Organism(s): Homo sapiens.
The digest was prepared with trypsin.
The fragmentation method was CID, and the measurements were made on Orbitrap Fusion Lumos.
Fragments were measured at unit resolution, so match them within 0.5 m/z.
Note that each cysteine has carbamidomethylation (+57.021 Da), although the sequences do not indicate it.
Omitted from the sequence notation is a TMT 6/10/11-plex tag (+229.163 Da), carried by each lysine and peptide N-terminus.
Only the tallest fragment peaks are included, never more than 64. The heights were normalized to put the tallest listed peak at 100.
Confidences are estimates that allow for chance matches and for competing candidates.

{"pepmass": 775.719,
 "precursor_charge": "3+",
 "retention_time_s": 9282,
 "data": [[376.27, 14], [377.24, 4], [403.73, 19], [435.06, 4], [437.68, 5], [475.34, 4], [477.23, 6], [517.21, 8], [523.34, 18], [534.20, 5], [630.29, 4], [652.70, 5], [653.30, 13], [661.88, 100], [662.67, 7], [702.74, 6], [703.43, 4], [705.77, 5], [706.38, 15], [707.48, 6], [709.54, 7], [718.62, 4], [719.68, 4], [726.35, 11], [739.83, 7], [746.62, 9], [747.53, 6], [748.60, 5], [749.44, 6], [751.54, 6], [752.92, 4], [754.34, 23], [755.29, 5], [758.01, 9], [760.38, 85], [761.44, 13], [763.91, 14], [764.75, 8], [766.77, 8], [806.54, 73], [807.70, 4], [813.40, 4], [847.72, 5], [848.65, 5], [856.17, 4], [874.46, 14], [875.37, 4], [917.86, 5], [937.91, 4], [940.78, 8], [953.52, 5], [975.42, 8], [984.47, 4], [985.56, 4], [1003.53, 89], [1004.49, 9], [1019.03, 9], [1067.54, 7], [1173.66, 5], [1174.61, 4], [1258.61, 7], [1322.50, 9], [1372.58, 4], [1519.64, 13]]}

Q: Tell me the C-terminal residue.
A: K, lysine.

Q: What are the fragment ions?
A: y1+ at 376.27 | y1+ isotope at 377.24 | y4++ at 403.73 | y5++ at 477.23 | y2+ at 523.34 | b4+ at 630.29 | y9-NH3++ or y9-H2O++ at 653.30 | y9++ at 661.88 | y3+ at 709.54 | y10++ at 726.35 | b12++ at 760.38 | y4+ at 806.54 | y4+ isotope at 807.70 | y12++ at 848.65 | b6+ at 874.46 | b6+ isotope at 875.37 | y5+ at 953.52 | b7+ at 1003.53 | b7+ isotope at 1004.49 | y6+ at 1067.54 | b10+ at 1258.61 | b11+ at 1372.58 | b12+ at 1519.64

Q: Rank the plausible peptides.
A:
* NGDNMLEPSANM(ox)PWFK, probability 99%

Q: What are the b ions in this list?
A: b4, b6, b7, b10, b11 and b12.

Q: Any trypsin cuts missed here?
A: None were missed.

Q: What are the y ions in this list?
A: y1, y2, y3, y4, y5, y6, y9, y10 and y12.

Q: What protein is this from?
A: Elongation factor 1-alpha 1 (EEF1A1, P68104), residues 197 to 212; number of other genes with the same peptide: 1.